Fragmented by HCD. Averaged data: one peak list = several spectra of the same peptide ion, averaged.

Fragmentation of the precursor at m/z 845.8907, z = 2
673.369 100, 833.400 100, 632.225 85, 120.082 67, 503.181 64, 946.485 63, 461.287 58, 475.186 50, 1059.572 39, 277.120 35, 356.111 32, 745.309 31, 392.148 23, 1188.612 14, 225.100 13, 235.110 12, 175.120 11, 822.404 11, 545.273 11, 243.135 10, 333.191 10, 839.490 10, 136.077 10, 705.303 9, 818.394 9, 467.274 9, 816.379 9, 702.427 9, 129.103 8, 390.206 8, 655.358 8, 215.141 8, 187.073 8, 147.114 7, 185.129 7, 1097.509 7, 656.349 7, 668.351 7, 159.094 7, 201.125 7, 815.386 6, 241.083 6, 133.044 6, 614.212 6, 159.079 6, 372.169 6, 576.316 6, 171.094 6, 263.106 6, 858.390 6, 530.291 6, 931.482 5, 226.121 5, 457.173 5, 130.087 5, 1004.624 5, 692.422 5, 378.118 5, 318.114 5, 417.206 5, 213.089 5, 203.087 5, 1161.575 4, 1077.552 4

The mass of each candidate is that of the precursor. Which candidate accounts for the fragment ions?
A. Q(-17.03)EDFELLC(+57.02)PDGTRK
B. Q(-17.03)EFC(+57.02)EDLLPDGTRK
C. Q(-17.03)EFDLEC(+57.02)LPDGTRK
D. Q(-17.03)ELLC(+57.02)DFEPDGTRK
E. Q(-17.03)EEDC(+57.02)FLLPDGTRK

Answer: A
How many b and y ions match? 17 for A, 5 for B, 9 for C, 5 for D and 5 for E.

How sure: 99%
Assigned peaks: y6 at 673.369, y7 at 833.400, b5 at 632.225, imm. F at 120.082, b4 at 503.181, y8 at 946.485, y4 at 461.287, a4 at 475.186, y9 at 1059.572, internal FE at 277.120, b3 at 356.111, b6 at 745.309, internal EDF at 392.148, y10 at 1188.612, internal DF-CO at 235.110, internal EL at 243.135, y7-NH3 at 816.379, y1-H2O at 129.103, internal FEL at 390.206, y6-H2O at 655.358, internal EL-CO at 215.141, y1 at 147.114, y11++ at 668.351, y7-H2O at 815.386, b2 at 241.083, imm. C(cam) at 133.044, b5-H2O at 614.212, internal GT at 159.079, y5 at 576.316, internal DF at 263.106, b7 at 858.390, y9++ at 530.291, y1-NH3 at 130.087, y7++ at 417.206, a2 at 213.089